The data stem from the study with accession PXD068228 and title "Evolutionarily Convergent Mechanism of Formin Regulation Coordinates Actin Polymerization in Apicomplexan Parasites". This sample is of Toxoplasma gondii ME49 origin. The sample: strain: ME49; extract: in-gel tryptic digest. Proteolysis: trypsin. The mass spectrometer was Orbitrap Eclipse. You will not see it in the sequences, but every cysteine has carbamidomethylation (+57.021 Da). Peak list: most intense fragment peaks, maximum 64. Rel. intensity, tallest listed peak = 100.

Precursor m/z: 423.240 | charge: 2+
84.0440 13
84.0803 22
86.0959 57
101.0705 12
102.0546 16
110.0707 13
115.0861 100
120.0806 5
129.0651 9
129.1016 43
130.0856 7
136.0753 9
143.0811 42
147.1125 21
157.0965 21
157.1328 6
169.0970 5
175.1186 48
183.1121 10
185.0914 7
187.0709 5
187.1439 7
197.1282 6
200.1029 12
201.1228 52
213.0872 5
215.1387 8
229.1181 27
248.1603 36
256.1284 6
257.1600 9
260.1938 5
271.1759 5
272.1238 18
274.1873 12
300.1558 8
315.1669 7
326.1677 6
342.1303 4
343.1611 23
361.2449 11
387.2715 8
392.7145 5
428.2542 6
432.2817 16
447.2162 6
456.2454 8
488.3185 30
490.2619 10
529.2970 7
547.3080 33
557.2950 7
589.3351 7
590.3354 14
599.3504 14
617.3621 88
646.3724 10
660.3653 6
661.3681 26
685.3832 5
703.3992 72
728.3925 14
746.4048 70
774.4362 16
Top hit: AAGVDALTK (confident, 99%)
Modified residues: none
Monoisotopic mass: 844.4654 Da
Bonds covered: 8 of 8
Observed mass: 844.465 Da
Stretches of unproven order: none
Matched peaks:
84.0440 13 ?
84.0803 22 immonium K-NH3
86.0959 57 immonium L/I
101.0705 12 ?
102.0546 16 ?
110.0707 13 ?
115.0861 100 a2
120.0806 5 ?
129.0651 9 ?
129.1016 43 y1-H2O
130.0856 7 y1-NH3
136.0753 9 ?
143.0811 42 b2
147.1125 21 y1
157.0965 21 ?
157.1328 6 ?
169.0970 5 ?
175.1186 48 ?
183.1121 10 ?
185.0914 7 ?
187.0709 5 ?
187.1439 7 ?
197.1282 6 ?
200.1029 12 b3
201.1228 52 ?
213.0872 5 ?
215.1387 8 ?
229.1181 27 ?
248.1603 36 y2
256.1284 6 ?
257.1600 9 ?
260.1938 5 ?
271.1759 5 ?
272.1238 18 internal-GVD
274.1873 12 ?
300.1558 8 internal-DAL
315.1669 7 ?
326.1677 6 ?
342.1303 4 ?
343.1611 23 internal-AGVD
361.2449 11 y3
387.2715 8 ?
392.7145 5 ?
428.2542 6 ?
432.2817 16 y4
447.2162 6 ?
456.2454 8 ?
488.3185 30 ?
490.2619 10 ?
529.2970 7 y5-H2O
547.3080 33 y5
557.2950 7 ?
589.3351 7 ?
590.3354 14 ?
599.3504 14 ?
617.3621 88 ?
646.3724 10 y6
660.3653 6 ?
661.3681 26 ?
685.3832 5 y7-H2O
703.3992 72 y7
728.3925 14 ?
746.4048 70 ?
774.4362 16 y8
Probable co-eluting peptide: VEETLVR, 2+, precursor 423.24. Ions: 175.1186 y1, 229.1181 b2, 274.1873 y2, 387.2715 y3, 488.3185 y4, 617.3621 y5, 746.4048 y6